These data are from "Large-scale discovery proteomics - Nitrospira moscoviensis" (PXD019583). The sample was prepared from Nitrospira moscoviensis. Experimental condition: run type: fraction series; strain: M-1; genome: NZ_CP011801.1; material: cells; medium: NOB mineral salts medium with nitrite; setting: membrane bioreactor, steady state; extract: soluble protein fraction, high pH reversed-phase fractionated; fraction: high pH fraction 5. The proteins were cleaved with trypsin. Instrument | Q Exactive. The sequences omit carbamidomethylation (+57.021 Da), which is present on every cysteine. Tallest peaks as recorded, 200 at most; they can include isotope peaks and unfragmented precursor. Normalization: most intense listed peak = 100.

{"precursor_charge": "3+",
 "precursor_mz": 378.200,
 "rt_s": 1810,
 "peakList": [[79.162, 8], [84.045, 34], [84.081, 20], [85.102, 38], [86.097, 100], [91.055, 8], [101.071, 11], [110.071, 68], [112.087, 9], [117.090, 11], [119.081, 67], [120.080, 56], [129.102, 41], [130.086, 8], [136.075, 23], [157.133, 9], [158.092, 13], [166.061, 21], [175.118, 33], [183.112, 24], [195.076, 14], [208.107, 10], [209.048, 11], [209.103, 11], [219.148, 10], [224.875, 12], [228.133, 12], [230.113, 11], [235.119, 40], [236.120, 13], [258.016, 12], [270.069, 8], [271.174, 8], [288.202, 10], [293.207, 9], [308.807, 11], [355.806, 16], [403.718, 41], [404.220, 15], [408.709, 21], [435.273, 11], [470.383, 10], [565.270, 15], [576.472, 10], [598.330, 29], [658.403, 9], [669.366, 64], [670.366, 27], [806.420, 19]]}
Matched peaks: 175.118 (y1), 288.202 (y2), 435.273 (y3), 598.330 (y4), 669.366 (y5), 806.420 (y6), 403.718 (y6^2+), 230.113 (b2), 158.092 (y1-NH3), 271.174 (y2-NH3), 209.103 (internal HA), 235.119 (internal PH), 84.045 (imm. Q-NH3), 86.097 (imm. L/I), 101.071 (imm. Q), 110.071 (imm. H), 112.087 (imm. R-NH3), 120.080 (imm. F), 136.075 (imm. Y), 404.220 (y6^2+ 13C), 670.366 (y5 13C)
Best match: TQPHAYFLR
Match probability: 99%
Formula: C53H77N15O13; Share of listed intensity explained: 58%; Bonds covered: 7 of 8; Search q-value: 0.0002; Measured neutral mass: 1131.578 Da